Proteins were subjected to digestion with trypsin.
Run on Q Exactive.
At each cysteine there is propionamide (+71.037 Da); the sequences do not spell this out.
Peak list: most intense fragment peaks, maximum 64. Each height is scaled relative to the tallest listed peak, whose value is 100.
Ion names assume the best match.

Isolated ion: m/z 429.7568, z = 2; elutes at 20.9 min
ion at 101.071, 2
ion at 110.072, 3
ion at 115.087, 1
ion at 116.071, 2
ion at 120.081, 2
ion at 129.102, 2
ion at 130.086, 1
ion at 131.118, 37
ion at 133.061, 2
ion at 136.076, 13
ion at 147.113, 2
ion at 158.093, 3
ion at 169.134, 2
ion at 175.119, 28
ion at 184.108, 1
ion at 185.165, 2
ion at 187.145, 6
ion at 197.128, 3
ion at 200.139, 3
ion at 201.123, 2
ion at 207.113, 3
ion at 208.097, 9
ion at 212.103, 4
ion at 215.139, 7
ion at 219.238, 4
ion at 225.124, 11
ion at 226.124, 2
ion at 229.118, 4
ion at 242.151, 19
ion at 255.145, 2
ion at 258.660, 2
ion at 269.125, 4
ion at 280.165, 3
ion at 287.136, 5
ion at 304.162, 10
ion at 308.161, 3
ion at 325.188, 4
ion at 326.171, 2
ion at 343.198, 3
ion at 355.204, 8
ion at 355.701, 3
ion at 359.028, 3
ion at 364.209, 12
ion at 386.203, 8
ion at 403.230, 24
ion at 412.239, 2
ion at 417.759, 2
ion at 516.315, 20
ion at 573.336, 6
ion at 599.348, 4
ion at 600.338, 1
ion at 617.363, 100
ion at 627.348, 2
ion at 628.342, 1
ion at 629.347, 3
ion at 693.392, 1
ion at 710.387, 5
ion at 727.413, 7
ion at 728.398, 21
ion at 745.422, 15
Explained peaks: y1 = 175.119 | y2 = 304.162 | y3 = 403.230 | y4 = 516.315 | y4^2 = 258.660 | y5 = 617.363 | y6 = 745.422 | b2 = 242.151 | b3 = 343.198 | y1-17 = 158.093 | y2-17 = 287.136 | y3-17 = 386.203 | y5-18 = 599.348 | y5-17 = 600.338 | y6-18 = 727.413 | y6-17 = 728.398 | y6-18^2 = 364.209 | b2-17 = 225.124 | b3-18 = 325.188 | b3-17 = 326.171 | internal-TI-28 = 187.145 | internal-TI-18 = 197.128 | internal-VE-28 = 201.123 | internal-TI = 215.139 | internal-VE = 229.118 | immonium Q = 101.071
Hits:
- LQTIVER (prob. 0.50)
- LQTLVER (prob. 0.50)
These differ only by I and L, which have the same mass.
Measured neutral mass: 857.499 Da